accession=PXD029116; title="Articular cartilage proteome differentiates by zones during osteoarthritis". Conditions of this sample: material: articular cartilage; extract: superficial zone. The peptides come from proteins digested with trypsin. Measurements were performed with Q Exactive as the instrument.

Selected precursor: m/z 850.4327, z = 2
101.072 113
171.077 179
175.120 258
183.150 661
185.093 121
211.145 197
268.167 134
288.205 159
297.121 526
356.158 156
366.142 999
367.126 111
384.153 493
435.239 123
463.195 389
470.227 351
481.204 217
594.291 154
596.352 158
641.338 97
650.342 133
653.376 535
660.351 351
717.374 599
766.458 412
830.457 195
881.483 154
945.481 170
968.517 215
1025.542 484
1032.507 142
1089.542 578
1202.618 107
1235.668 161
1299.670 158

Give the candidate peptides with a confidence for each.
QGQSPLGSDLGPQM[Oxidation]LR - 85%; or QGQSPLGSDLGP[Oxidation]QMLR - 15%

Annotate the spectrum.
183.15 is int. PL-CO; 717.37 is y6; 1089.54 is y10; 653.38 is y6-CH4SO; 297.12 is b3-NH3; 384.15 is b4-NH3; 1025.54 is y10-CH4SO; 766.46 is y7-CH4SO; 660.35 is y5; 470.23 is int. PLGSD; 175.12 is y1; 481.20 is b5-NH3; 968.52 is y9-CH4SO; 211.15 is int. PL; 830.46 is y7; 945.48 is y8; 288.21 is y2; 596.35 is y5-CH4SO; 1299.67 is y12; 594.29 is b6-NH3; 881.48 is y8-CH4SO; 1032.51 is y9; 268.17 is int. PLG; 650.34 is y12^2+; 435.24 is y3; 185.09 is int. SP; 101.07 is a1; 1202.62 is y11; 641.34 is y12-H2O^2+

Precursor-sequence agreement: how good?
The deviation from the calculated m/z of 850.4252 is +8.8 ppm.

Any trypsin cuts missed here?
None present.